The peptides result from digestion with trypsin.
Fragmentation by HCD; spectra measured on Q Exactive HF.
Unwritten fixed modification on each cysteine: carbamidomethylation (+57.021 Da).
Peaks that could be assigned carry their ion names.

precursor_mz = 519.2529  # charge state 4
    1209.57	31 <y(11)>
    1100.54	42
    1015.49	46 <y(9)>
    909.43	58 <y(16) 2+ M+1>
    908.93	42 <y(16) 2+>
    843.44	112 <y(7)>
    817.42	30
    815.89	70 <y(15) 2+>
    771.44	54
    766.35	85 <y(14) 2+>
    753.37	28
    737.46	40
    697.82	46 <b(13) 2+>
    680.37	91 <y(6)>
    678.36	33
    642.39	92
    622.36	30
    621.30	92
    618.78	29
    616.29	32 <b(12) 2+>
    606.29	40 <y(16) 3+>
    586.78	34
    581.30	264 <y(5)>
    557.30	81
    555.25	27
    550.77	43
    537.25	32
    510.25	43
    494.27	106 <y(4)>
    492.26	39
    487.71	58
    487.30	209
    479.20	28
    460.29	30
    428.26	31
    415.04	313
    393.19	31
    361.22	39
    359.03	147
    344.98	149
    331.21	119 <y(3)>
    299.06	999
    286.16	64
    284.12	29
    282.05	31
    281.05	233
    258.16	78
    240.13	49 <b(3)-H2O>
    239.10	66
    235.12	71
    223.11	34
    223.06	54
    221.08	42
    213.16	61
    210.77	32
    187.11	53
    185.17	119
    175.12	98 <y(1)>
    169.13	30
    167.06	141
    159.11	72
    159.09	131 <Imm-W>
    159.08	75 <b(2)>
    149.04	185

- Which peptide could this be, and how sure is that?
  #1 ASVWVNHAGHGN(deam)YVSYGVR (strong)

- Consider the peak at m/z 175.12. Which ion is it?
  The ion y(1) gives the peak at m/z 175.12; it corresponds to the last residue (R), charge 1+.